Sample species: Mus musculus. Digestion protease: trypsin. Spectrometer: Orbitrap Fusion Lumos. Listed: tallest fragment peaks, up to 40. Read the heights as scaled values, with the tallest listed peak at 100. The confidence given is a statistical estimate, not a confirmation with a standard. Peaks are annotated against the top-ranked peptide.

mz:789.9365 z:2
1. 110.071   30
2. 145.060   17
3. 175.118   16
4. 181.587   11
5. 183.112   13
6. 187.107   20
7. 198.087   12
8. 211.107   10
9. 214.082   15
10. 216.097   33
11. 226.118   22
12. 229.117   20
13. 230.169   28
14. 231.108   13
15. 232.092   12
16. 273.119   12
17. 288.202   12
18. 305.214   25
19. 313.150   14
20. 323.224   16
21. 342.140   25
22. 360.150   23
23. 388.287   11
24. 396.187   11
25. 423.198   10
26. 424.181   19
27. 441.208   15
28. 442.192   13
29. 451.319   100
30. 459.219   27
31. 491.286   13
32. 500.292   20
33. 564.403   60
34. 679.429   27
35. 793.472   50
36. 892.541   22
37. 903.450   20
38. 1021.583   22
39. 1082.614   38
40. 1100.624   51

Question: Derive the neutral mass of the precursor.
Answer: Mass (neutral) 1577.858 Da, computed as (m/z − 1.00728) × 2.

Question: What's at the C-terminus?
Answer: Lysine, written K.

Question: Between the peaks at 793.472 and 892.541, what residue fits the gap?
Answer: Spacing 99.069 -> valine (V), residue mass 99.068.

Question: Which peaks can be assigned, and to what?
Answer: 145.06 [internal SG], 187.11 [b(2)], 198.09 [internal SQ-H2O], 211.11 [internal VE-H2O], 214.08 [internal SGS-H2O], 216.10 [internal SQ], 226.12 [b(3)-H2O], 229.12 [internal VE], 232.09 [internal SGS], 273.12 [internal GSQ], 305.21 [whole tag], 313.15 [b(4)-H2O], 360.15 [internal SGSQ], 441.21 [b(5)-H2O], 442.19 [b(5)-NH3], 451.32 [y(1)], 459.22 [b(5)], 564.40 [y(2)], 679.43 [y(3)], 793.47 [y(4)], 892.54 [y(5)], 1021.58 [y(6)]

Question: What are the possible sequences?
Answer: VSGSQVEVNDIK[+304.2071]
Posterior probability: 99%
Alternative assignments: none

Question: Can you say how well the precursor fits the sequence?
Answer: Against the calculated m/z of 789.9365, the error is -0.1 ppm.

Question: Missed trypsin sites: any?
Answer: None.

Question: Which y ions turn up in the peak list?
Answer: y1, y2, y3, y4, y5 and y6.

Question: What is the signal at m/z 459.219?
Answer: The peak at m/z 459.219 comes from b(5), that is, the first 5 residues (VSGSQ), charge 1+.